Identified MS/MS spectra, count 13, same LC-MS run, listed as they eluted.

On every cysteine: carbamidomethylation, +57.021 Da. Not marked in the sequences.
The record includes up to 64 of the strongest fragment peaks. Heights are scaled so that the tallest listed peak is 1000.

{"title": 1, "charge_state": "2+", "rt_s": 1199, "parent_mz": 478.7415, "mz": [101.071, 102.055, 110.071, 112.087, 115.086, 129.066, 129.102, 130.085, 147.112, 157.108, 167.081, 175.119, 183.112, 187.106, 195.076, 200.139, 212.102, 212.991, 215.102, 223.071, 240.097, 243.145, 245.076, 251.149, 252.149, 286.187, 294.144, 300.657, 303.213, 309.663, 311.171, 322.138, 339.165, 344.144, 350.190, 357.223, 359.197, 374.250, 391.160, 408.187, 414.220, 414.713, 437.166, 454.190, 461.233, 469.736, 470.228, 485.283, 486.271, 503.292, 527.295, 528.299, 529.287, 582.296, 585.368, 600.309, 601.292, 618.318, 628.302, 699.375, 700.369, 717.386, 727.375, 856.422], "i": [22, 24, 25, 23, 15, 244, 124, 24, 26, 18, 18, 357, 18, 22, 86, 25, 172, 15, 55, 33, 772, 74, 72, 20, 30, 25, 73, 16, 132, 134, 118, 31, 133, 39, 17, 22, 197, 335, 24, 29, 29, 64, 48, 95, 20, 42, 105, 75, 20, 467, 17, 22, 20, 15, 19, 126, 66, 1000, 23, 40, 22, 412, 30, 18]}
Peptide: [Gln->pyro-Glu]-QQVDEAKR, 99%
Calculated mass: 955.4723 Da; Mass error: -4.0 ppm; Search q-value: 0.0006; Taxon: Mus musculus
Fragment matches:
mz,ion
618.318,y5
240.097,b2
503.292,y4
717.386,y6
175.119,y1
374.250,y3
359.197,y6^2
212.102,a2
309.663,y5^2
339.165,b3
303.213,y2
600.309,y5-H2O
311.171,a3
470.228,p-NH3^2
454.190,b4
485.283,y4-H2O
243.145,y4-H2O^2
245.076,int. DE
601.292,y5-NH3
414.713,y7-NH3^2
215.102,int. VD
437.166,b4-NH3
469.736,p-H2O^2
699.375,y6-H2O
344.144,int. VDE
223.071,b2-NH3
322.138,b3-NH3
252.149,y4^2
414.220,y7-H2O^2
200.139,int. AK
286.187,y2-NH3
102.055,immonium E
112.087,immonium R-NH3
101.071,immonium Q
700.369,y6-H2O M+1
187.106,int. VD-CO
357.223,y3-NH3
486.271,y4-NH3
157.108,y1-H2O
350.190,y6-H2O^2
300.657,y5-H2O^2

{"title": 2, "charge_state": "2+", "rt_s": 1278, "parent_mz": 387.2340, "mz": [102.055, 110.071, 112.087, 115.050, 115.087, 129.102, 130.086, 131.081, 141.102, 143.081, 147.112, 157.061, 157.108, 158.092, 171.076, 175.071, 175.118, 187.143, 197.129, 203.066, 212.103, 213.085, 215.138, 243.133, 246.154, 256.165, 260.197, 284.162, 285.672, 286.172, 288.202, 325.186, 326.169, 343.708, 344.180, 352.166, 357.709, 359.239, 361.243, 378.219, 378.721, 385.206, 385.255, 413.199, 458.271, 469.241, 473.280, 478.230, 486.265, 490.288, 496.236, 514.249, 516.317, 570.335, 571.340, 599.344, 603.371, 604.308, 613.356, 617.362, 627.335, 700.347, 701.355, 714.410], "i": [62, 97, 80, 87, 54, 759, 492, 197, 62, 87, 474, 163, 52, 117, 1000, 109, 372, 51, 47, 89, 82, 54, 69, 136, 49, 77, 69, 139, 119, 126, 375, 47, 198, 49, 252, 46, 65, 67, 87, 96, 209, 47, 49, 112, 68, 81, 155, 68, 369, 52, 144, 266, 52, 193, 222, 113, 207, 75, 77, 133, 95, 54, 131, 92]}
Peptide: AMLPTLK, 85%
Calculated mass: 772.4517 Da; Mass error: +2.3 ppm; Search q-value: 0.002; Taxon: Mus musculus
Fragment matches:
mz,ion
129.102,y1-H2O
130.086,y1-NH3
147.112,y1
378.721,p-NH3^2
378.219,p-H2O^2
627.335,b6
361.243,y3
260.197,y2

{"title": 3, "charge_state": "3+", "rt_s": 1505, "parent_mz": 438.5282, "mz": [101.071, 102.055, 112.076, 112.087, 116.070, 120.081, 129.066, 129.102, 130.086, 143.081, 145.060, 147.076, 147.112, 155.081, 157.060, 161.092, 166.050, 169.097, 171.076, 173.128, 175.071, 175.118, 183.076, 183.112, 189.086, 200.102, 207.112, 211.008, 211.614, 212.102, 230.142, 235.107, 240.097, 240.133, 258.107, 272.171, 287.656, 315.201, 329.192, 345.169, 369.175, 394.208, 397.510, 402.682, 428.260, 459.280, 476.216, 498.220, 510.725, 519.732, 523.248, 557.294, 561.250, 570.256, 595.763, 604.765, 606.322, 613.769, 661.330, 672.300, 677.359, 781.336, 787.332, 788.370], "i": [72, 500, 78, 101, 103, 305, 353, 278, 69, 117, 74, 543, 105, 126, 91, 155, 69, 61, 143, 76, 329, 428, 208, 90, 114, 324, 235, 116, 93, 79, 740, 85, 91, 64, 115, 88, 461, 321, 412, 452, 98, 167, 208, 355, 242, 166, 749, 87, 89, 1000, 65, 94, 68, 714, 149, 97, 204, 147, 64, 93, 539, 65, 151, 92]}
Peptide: SSTSFDDDAGRR, 99%
Calculated mass: 1312.5644 Da; Mass error: -1.2 ppm; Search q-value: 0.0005
Fragment matches:
mz,ion
519.732,y9^2
476.216,y8^2
230.142,y4^2
147.076,a2
287.656,y5^2
345.169,y6^2
175.118,y1
402.682,y7^2
129.066,int. AG
175.071,b2
120.081,immonium F
207.112,int. SF-CO
459.280,y4
161.092,int. ST-CO
787.332,y7-NH3
613.769,y11^2
171.076,int. ST-H2O
258.107,b3-H2O
189.086,int. ST
112.087,immonium R-NH3
604.765,y11-H2O^2
672.300,y6-NH3
157.060,b2-H2O
510.725,y9-H2O^2
235.107,int. SF
101.071,int. AG-CO

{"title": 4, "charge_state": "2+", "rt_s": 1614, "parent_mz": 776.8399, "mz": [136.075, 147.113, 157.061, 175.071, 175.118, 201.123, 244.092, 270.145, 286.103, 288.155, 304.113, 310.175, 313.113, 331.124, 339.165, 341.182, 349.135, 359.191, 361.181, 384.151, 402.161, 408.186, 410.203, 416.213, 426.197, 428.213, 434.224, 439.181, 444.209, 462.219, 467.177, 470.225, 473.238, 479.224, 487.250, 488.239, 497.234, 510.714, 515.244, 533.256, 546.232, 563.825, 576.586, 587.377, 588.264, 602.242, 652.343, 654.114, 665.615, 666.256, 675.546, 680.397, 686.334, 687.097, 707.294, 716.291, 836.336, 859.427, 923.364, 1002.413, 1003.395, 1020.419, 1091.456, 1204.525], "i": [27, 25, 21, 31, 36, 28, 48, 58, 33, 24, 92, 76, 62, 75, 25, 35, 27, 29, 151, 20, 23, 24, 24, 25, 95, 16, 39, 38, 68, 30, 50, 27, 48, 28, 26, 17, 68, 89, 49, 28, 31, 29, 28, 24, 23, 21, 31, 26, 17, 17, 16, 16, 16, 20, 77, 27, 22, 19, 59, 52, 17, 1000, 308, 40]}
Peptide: SSSSLAPSEGSSDGER, 99%
Calculated mass: 1551.6649 Da; Mass error: +0.2 ppm; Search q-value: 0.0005
Fragment matches:
mz,ion
1020.419,y10
1091.456,y11
361.181,y3
510.714,y10^2
707.294,y7
331.124,b4-H2O
444.209,b5-H2O
923.364,y9
270.145,int. SSL-H2O
1002.413,y10-H2O
515.244,b6-H2O
244.092,b3-H2O
434.224,a5
175.118,y1
546.232,y11^2
175.071,b2
462.219,b5
359.191,int. SSLA
201.123,int. SL
533.256,b6
349.135,b4
288.155,int. SSL
836.336,y8
157.061,b2-H2O
1003.395,y10-NH3

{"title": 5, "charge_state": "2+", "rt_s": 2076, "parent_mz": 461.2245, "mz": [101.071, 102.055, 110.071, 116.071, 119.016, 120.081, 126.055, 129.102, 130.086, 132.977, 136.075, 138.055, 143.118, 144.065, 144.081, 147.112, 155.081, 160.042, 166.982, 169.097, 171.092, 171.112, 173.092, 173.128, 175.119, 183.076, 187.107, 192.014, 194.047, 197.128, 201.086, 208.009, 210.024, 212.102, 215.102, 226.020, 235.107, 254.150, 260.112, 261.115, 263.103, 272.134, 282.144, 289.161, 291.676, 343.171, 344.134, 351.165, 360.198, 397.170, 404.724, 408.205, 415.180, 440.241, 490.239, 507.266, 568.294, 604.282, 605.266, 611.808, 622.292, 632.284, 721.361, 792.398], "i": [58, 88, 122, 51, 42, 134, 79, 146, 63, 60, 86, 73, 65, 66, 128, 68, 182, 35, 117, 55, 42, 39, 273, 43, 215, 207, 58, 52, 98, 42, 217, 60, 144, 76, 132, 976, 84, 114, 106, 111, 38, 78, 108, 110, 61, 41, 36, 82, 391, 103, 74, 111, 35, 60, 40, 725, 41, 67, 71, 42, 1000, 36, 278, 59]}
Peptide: EAVDFANR, 99%
Calculated mass: 920.4352 Da; Mass error: -0.8 ppm; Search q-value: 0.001
Fragment matches:
mz,ion
622.292,y5
507.266,y4
360.198,y3
721.361,y6
173.092,a2
201.086,b2
175.119,y1
183.076,b2-H2O
120.081,immonium F
215.102,int. VD
289.161,y2
282.144,b3-H2O
397.170,b4-H2O
102.055,a1
235.107,int. DF-CO
272.134,y2-NH3
605.266,y5-NH3
604.282,y5-H2O
143.118,int. AV-CO
792.398,y7
187.107,int. VD-CO
343.171,y3-NH3
490.239,y4-NH3
171.112,int. AV
263.103,int. DF
415.180,b4

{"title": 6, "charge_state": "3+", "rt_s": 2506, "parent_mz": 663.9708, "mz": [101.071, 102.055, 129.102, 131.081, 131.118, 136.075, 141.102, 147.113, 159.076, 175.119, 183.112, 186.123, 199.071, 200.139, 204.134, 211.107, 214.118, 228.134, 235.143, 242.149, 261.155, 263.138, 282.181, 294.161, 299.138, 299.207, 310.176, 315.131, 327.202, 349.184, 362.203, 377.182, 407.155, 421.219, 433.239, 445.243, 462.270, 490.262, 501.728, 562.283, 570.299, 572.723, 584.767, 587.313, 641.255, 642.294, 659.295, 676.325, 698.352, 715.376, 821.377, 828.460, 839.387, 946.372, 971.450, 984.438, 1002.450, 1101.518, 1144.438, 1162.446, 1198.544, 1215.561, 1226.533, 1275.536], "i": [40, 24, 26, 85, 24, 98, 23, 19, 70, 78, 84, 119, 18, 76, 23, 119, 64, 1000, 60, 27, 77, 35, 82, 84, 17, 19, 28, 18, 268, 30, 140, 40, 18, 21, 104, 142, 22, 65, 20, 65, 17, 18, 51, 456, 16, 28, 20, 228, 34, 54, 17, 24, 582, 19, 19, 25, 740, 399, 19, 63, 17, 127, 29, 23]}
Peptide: SAECLHM[Oxidation]TSELQPSLDR, 90%
Calculated mass: 1988.8932 Da; Mass error: -1.3 ppm; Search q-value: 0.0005; Taxon: Mus musculus
Fragment matches:
mz,ion
587.313,y5
131.081,a2
294.161,y5^2
175.119,y1
159.076,b2
490.262,y4
1162.446,b10
715.376,y6
101.071,immonium Q
698.352,y6-NH3
349.184,y6-H2O^2
828.460,y7
102.055,immonium E
1275.536,b11
946.372,b8
1144.438,b10-H2O
572.723,b10-H2O^2
Probably mixed in: INVYYNEATGGK (2+), giving y1 147.113, y2 204.134, b2 228.134, y3 261.155, b3 327.202, y4 362.203, y5 433.239, y6 562.283, y7 676.325, y8 839.387, y9 1002.450, y10 1101.518, y11 1215.561

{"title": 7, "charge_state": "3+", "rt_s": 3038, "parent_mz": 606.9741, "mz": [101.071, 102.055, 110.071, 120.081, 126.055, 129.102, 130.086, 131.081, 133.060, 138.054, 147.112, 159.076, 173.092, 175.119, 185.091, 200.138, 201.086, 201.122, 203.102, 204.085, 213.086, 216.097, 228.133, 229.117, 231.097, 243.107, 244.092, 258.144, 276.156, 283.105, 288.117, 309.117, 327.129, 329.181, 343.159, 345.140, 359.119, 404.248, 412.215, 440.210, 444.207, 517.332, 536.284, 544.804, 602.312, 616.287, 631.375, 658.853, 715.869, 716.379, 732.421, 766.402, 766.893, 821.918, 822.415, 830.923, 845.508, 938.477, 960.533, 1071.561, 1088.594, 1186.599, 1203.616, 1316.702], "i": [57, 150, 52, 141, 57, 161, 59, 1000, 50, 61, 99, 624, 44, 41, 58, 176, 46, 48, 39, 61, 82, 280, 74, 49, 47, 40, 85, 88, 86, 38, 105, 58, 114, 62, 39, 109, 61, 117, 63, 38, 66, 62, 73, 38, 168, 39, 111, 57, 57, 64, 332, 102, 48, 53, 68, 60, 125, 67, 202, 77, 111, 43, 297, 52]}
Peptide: SAETNIDQDITNLKEK, 99%
Calculated mass: 1817.9007 Da; Mass error: -0.1 ppm; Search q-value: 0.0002; Taxon: Mus musculus
Fragment matches:
mz,ion
131.081,a2
159.076,b2
732.421,y6
1203.616,y10
216.097,int. TN
960.533,y8
200.138,int. NI-CO
602.312,y10^2
129.102,y1-H2O
102.055,immonium E
845.508,y7
404.248,y3
327.129,int. ETN-H2O
1088.594,y9
631.375,y5
345.140,int. ETN
288.117,b3
766.402,y13^2
147.112,y1
258.144,y2-H2O
276.156,y2
244.092,int. DQ
213.086,int. ET-H2O
1071.561,y9-NH3
228.133,int. NI
536.284,y9-NH3^2
822.415,y14-NH3^2
444.207,int. TNID
716.379,y12^2 M+1
329.181,int. TNI
517.332,y4
359.119,int. DQD
830.923,y14^2
130.086,y1-NH3
101.071,immonium Q
658.853,y11^2
715.869,y12^2
821.918,y14-H2O^2
1316.702,y11
229.117,int. ID
766.893,y13^2 M+1
201.122,int. ID-CO
231.097,int. ET
201.086,int. AE
173.092,int. AE-CO
1186.599,y10-NH3
343.159,int. NID
203.102,int. ET-CO
616.287,b6
544.804,y9^2

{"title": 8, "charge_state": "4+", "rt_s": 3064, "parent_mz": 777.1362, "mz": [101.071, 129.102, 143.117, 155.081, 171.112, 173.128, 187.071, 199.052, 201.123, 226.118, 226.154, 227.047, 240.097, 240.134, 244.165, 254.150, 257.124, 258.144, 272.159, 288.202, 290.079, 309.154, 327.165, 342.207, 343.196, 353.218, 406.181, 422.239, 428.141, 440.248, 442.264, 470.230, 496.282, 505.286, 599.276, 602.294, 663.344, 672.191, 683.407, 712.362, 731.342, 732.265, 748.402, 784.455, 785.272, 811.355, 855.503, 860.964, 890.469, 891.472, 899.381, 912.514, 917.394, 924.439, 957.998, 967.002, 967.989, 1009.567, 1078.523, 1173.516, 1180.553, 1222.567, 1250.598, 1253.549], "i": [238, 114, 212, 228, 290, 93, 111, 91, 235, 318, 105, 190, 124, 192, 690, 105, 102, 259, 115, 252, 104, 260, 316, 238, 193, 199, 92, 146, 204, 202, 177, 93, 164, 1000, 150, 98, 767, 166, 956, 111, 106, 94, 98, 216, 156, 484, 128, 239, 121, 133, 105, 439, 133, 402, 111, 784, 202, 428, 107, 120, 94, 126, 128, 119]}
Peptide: VASLACEGEQQPDTRPEDLPGATPQTLPK, 99%
Calculated mass: 3104.5084 Da; Mass error: +2.3 ppm; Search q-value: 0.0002; Taxon: Mus musculus
Fragment matches:
mz,ion
505.286,y10^2
683.407,y6
967.002,y18^2
244.165,y2
912.514,y9
1009.567,y10
226.118,int. QP
327.165,int. TPQ
171.112,b2
309.154,int. TPQ-H2O
258.144,b3
860.964,y16^2
342.207,y6^2
101.071,immonium Q
201.123,int. SL
155.081,int. PG
784.455,y7
143.117,a2
440.248,int. PQTL
353.218,b4-H2O
343.196,int. QTL
240.134,b3-H2O
442.264,b5
496.282,y10-H2O^2
917.394,b9
1173.516,b11
1253.549,b12-NH3
272.159,int. ASL
129.102,y1-H2O
957.998,y18-H2O^2
187.071,int. EG
731.342,b7
254.150,int. ASL-H2O
226.154,y2-H2O
290.079,int. CE
257.124,int. QQ
602.294,b6
173.128,int. SL-CO
470.230,int. PDTR

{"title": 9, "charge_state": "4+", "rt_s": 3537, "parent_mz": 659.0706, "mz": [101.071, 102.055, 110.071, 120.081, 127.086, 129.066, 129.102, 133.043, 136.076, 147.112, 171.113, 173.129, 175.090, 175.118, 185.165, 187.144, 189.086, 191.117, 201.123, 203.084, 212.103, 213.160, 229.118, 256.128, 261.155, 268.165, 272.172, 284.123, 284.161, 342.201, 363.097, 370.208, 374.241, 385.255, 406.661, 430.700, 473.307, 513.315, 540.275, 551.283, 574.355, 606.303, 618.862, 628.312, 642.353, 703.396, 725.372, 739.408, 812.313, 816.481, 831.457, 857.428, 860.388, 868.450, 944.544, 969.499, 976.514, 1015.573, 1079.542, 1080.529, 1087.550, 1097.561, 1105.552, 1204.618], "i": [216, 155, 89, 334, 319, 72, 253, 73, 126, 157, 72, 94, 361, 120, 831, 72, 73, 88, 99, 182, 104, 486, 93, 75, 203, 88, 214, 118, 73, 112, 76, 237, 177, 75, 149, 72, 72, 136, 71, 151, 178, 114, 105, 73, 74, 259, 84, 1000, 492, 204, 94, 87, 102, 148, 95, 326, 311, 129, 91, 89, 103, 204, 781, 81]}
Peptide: AMSSVGIQTISDCSVQTEPEQLPR, 90%
Calculated mass: 2632.2473 Da; Mass error: +2.3 ppm; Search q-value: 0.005
Fragment matches:
mz,ion
739.408,y6
175.090,a2
969.499,y8
370.208,y6^2
101.071,immonium Q
272.172,y2
1097.561,y9
203.084,b2
102.055,immonium E
868.450,y7
513.315,y4
175.118,y1
1080.529,y9-NH3
363.097,int. SDC
385.255,y3
642.353,y5
628.312,b7-H2O
133.043,immonium C(cam)
540.275,y9-H2O^2
Probably mixed in: LVECLETVLNK (2+), giving y1 147.112, b2 213.160, y2 261.155, b3 342.201, y3 374.241, y4 473.307, y5 574.355, y6 703.396, y7 816.481, y8 976.514, y9 1105.552, y10 1204.618

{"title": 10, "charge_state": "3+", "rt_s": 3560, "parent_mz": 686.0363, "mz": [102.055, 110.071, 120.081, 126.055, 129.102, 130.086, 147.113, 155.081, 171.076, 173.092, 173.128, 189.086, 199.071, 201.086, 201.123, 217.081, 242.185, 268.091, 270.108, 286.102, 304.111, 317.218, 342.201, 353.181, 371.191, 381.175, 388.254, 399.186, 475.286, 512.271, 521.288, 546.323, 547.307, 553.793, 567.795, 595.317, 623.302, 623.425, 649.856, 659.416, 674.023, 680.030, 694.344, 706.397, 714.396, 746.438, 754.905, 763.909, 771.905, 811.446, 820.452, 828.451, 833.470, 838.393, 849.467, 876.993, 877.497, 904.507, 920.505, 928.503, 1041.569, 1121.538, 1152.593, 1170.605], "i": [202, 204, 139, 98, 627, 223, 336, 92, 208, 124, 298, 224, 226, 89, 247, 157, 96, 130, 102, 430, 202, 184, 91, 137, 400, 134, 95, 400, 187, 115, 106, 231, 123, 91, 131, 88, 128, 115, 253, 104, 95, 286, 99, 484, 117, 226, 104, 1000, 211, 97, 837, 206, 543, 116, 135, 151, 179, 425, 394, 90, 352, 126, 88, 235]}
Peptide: ESSLIDLKEHASSLASAGLK, 99%
Calculated mass: 2055.0848 Da; Mass error: +1.1 ppm; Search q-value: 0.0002
Fragment matches:
mz,ion
763.909,y15^2
820.452,y16^2
129.102,y1-H2O
833.470,y9
706.397,y14^2
286.102,b3-H2O
904.507,y10
399.186,b4-H2O
920.505,y18^2
1041.569,y11
147.113,y1
173.128,int. SL-CO
680.030,p-H2O^3
649.856,y13^2
201.123,int. SL
1170.605,y12
546.323,y6
746.438,y8
199.071,b2-H2O
189.086,a2
130.086,y1-NH3
110.071,immonium H
102.055,a1
304.111,b3
475.286,y5
317.218,y3
877.497,y17^2 M+1
217.081,b2
876.993,y17^2
567.795,b10-H2O^2
512.271,b5-H2O
521.288,y11^2
754.905,y15-H2O^2
811.446,y16-H2O^2
242.185,y2-H2O
388.254,y4
342.201,int. LID
1152.593,b10

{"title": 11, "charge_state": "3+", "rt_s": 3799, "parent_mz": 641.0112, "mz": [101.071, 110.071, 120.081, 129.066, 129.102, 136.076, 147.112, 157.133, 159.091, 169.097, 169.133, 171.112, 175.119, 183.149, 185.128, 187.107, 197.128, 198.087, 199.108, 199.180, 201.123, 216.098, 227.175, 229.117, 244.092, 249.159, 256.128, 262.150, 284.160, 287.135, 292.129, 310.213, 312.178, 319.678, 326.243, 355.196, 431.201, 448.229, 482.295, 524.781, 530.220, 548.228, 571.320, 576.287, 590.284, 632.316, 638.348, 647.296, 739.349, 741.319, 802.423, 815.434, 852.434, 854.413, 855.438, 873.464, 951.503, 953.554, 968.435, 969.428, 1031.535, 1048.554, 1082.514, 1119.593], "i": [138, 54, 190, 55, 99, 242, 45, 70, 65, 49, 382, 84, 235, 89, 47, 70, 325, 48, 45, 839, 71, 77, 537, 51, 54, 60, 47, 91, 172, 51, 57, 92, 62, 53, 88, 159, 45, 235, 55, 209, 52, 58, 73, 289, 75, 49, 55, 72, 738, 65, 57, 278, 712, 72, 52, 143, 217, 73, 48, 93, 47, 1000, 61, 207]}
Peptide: LIVSSSSQAPVIYQWSR, 99%
Calculated mass: 1920.0105 Da; Mass error: +0.7 ppm; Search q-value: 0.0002
Fragment matches:
mz,ion
1048.554,y8
199.180,a2
739.349,y5
852.434,y6
227.175,b2
169.133,int. PV-CO
197.128,int. PV
576.287,y4
136.076,immonium Y
175.119,y1
448.229,y3
951.503,y7
524.781,y8^2
1119.593,y9
873.464,b9
101.071,immonium Q
310.213,int. PVI
262.150,y2
326.243,b3
216.098,int. SQ
187.107,int. VS
159.091,immonium W
802.423,b8
292.129,int. YQ
482.295,b5-H2O
287.135,int. SQA
169.097,int. AP
198.087,int. SQ-H2O
1031.535,y8-NH3
431.201,y3-NH3

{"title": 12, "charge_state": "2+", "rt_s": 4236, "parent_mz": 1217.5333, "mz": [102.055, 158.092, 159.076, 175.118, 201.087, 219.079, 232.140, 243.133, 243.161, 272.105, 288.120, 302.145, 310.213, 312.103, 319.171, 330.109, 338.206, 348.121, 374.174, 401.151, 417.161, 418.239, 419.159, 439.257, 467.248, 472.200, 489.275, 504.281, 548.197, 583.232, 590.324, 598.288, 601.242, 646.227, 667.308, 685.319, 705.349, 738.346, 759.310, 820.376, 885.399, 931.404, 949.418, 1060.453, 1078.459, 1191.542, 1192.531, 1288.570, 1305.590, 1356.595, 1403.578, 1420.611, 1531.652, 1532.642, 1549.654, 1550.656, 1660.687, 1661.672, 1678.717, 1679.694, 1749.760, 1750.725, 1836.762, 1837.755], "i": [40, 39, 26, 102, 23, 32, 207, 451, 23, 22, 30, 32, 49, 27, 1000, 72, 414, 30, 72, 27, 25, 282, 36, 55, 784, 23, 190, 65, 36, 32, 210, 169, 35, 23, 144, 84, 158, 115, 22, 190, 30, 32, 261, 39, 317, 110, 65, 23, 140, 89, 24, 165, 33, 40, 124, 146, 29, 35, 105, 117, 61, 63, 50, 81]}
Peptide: [Gln->pyro-Glu]-QILEMSAEEDNLEEDDTAVSGR, 99%
Calculated mass: 2433.0489 Da; Mass error: +1.3 ppm; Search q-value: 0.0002
Fragment matches:
mz,ion
319.171,y3
467.248,b4
243.133,int. LE
338.206,b3
1078.459,y10
418.239,y4
949.418,y9
590.324,y6
232.140,y2
489.275,y5
820.376,y8
598.288,b5
1420.611,y13
705.349,y7
1550.656,y14 M+1
667.308,b6-H2O
1305.590,y12
1549.654,y14
738.346,b7-H2O
1191.542,y11
175.118,y1
1356.595,b12
685.319,b6
1837.755,y17 M+1
330.109,int. EMS-H2O
374.174,int. LEM
1192.531,y11 M+1
439.257,a4
1836.762,y17
310.213,a3
1532.642,y14-NH3
102.055,immonium E
1060.453,y10-H2O
158.092,y1-NH3
419.159,int. EMSA
1661.672,y15-NH3
1531.652,y14-H2O
302.145,y3-NH3
219.079,int. MS
931.404,y9-H2O
348.121,int. EMS
885.399,b8
288.120,int. SAE
1660.687,y15-H2O
159.076,int. SA
417.161,int. SAEE
1403.578,y13-NH3
201.087,int. AE
1288.570,y12-NH3
472.200,int. EDNL

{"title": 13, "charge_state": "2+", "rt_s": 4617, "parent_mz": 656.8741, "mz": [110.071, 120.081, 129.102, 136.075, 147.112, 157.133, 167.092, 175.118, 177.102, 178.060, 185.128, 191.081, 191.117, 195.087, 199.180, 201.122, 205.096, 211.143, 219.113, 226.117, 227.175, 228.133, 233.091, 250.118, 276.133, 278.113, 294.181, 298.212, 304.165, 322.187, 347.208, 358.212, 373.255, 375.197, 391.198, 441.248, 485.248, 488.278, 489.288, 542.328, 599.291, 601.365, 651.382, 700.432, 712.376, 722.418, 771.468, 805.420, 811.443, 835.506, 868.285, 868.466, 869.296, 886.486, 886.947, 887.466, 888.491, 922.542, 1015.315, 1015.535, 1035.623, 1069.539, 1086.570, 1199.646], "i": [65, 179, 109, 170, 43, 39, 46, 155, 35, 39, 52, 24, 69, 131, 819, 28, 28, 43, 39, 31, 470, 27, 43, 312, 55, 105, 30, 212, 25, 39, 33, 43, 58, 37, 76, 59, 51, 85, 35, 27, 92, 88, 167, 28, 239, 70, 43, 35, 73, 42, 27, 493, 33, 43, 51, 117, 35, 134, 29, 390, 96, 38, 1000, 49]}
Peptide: IIAFGVLNYFR, 99%
Calculated mass: 1311.7339 Da; Mass error: -0.2 ppm; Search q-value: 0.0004
Fragment matches:
mz,ion
1086.570,y9
199.180,a2
868.466,y7
227.175,b2
1015.535,y8
250.118,int. NY-CO
712.376,y5
298.212,b3
120.081,immonium F
136.075,immonium Y
175.118,y1
278.113,int. NY
599.291,y4
601.365,b6
391.198,int. LNY
811.443,y6
191.117,int. AF-CO
276.133,int. AFG
185.128,int. IA
485.248,y3
1199.646,y10
322.187,y2
219.113,int. AF
157.133,int. IA-CO
1069.539,y9-NH3
375.197,int. AFGV
177.102,int. FG-CO
205.096,int. FG
228.133,int. LN
304.165,int. FGV

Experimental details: Organisms in this study: Mus musculus and Rattus norvegicus. The study characterises the subunit composition and interactomes of native TRPC channel complexes in rodent brain by affinity purification of solubilised plasma membrane fractions with TRPC isoform-specific antibodies, followed by LC-MS/MS. Purifications from rat and mouse brain use different detergents, and purifications from TRPC knockout mouse brains serve as specificity controls. Brain plasma membrane-enriched fractions solubilised in ComplexioLyte CL-47 or CL-91; anti-TRPC antibody affinity purification on Dynabeads; SDS-PAGE, lanes split at 50 kDa, in-gel tryptic digest; nanoLC C18, positive-mode DDA on LTQ Orbitrap XL or Q Exactive HF-X. Conditions of this sample: material: brain plasma membrane-enriched fraction; genotype: TRPC1 knockout; treatment: affinity purification with anti-TRPC1 antibodies (1A+1B); extract: solubilised in ComplexioLyte CL-91. Digestion enzyme: trypsin.